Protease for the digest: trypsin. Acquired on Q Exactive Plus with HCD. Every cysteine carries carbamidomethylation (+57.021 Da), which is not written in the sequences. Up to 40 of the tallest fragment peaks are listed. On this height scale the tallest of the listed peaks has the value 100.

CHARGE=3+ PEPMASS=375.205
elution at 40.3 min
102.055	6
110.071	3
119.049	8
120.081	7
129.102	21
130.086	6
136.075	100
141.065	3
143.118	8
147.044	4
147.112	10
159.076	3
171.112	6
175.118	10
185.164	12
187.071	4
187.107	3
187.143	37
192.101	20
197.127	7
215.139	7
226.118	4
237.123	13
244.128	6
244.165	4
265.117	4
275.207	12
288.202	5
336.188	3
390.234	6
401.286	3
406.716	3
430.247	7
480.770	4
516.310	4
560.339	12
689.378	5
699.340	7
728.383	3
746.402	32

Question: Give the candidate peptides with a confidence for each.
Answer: YTLGEGLDKK
Assignment confidence: very high
Other contenders: none close

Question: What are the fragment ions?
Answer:
* 102.055 = imm E
* 129.102 = y1-H2O
* 130.086 = y1-NH3
* 136.075 = imm Y
* 143.118 = int LG-CO
* 147.112 = y1
* 159.076 = int GE-CO
* 171.112 = int LG
* 187.071 = int GE
* 187.107 = y3-NH3 2+
* 187.143 = int TL-CO
* 197.127 = int TL-H2O
* 215.139 = int TL
* 237.123 = a2
* 244.128 = int DK
* 265.117 = b2
* 275.207 = y2
* 336.188 = y6-H2O 2+
* 390.234 = y3
* 430.247 = y8 2+
* 480.770 = y9 2+
* 560.339 = y5
* 689.378 = y6
* 746.402 = y7

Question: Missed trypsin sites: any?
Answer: Missed cleavages: 1; C-terminal to K9.